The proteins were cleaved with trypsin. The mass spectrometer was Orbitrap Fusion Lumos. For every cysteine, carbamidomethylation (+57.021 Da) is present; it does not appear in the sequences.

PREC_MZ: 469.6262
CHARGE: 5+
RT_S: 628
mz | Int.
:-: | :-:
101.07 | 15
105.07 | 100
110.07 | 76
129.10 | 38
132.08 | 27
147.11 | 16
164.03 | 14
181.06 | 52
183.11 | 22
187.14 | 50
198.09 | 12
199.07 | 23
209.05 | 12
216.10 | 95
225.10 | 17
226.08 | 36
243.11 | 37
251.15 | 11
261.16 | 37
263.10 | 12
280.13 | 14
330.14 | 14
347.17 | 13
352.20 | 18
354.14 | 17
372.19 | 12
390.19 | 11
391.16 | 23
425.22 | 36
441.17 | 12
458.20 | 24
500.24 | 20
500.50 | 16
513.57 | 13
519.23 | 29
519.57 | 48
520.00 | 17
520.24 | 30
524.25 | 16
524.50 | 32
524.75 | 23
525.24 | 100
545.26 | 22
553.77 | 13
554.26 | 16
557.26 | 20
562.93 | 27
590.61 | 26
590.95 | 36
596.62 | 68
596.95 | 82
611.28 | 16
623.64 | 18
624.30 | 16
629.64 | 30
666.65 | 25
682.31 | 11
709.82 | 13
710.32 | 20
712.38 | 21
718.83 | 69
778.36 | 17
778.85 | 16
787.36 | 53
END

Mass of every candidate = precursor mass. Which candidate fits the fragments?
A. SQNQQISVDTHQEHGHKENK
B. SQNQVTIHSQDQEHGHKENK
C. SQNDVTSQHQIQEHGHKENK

B, peptide SQNQVTIHSQDQEHGHKENK. Totals of matched b and y ions: 10 for A, 17 for B and 8 for C.

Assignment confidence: 99%
Explained peaks: {"147.11": "y1+ +K", "261.16": "y2+ +N", "390.19": "y3+ +E", "712.38": "y6+ +GHK", "425.22": "y7++ +H", "553.77": "y9++ +QE", "611.28": "y10++ +D", "718.83": "y12++ +SQ", "787.36": "y13++ +H", "525.24": "y13+++", "562.93": "y14+++ +I", "596.62": "y15+++ +T", "629.64": "y16+++ +V", "216.10": "b2+ +SQ", "330.14": "b3+ +N", "458.20": "b4+ +Q", "557.26": "b5+ +V", "129.10": "y1-H2O+", "372.19": "y3-H2O+", "545.26": "y9-NH3++", "709.82": "y12-H2O++", "710.32": "y12-NH3++", "198.09": "b2-H2O+", "199.07": "b2-NH3+", "441.17": "b4-NH3+", "225.10": "int HS", "243.11": "int QN", "251.15": "int IH", "352.20": "int TIH", "101.07": "immonium Q", "110.07": "immonium H", "596.95": "y15+++ isotope"}